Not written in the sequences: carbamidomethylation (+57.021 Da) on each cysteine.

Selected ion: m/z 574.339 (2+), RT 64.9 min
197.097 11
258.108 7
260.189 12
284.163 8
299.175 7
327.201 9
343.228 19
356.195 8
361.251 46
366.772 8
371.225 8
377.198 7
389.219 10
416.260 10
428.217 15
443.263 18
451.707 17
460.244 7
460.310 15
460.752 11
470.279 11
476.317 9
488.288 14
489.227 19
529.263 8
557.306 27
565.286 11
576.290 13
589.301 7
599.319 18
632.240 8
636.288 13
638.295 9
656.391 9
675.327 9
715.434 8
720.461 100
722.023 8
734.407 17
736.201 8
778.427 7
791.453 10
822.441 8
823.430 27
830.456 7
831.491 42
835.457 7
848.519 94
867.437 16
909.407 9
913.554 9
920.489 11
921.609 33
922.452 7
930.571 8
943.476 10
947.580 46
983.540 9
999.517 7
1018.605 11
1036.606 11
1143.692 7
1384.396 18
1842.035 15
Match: EAVQFLVTIK
Certainty: 99%
Modifications: none
Formula: C54H90N12O15
Explained intensity: 42%
Bond coverage: 6 of 9
Observed mass: 1146.663 Da
Order taken from the database: F5-L6, T8-K10
Assignments:
343.23,y3-H2O
361.25,y3
389.22,internal-QFL
416.26,y7-NH3^2+
428.22,b4
460.31,y4
720.46,y6
831.49,y7-NH3
848.52,y7
930.57,y8-NH3
947.58,y8
983.54,b9-H2O
1018.61,y9

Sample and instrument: Protein cleavage by trypsin. The measurements were made on timsTOF Pro.